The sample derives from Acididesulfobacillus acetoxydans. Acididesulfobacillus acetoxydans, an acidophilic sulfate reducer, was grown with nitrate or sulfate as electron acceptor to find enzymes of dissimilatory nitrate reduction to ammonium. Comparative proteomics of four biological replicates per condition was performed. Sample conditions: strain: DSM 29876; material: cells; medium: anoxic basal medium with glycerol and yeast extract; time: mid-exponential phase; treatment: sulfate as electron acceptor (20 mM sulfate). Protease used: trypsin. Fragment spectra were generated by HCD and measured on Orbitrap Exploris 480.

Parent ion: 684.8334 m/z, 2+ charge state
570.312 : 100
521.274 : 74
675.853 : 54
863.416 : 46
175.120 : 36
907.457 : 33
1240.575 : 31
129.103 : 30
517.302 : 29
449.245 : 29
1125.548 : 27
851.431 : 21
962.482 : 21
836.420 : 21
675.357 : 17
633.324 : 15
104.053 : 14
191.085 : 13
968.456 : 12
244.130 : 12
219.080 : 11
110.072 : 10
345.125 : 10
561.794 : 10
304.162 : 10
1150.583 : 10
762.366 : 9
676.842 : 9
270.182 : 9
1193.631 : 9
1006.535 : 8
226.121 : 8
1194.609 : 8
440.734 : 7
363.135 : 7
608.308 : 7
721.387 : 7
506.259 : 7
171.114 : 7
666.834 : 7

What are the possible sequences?
MSGSVADTVPNYK, near certain

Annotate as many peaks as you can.
104.053 = imm(M), 129.103 = y1-H2O, 191.085 = a2, 219.080 = b2, 345.125 = b4-H2O, 363.135 = b4, 521.274 = y4, 721.387 = y6, 836.420 = y7, 907.457 = y8, 1006.535 = y9, 1150.583 = y11
Apparently also in the isolation window: KDYVTESLEER (2+), giving 175.120 = y1, 244.130 = b2, 304.162 = y2, 633.324 = y5, 762.366 = y6, 863.416 = y7, 962.482 = y8, 1125.548 = y9, 1240.575 = y10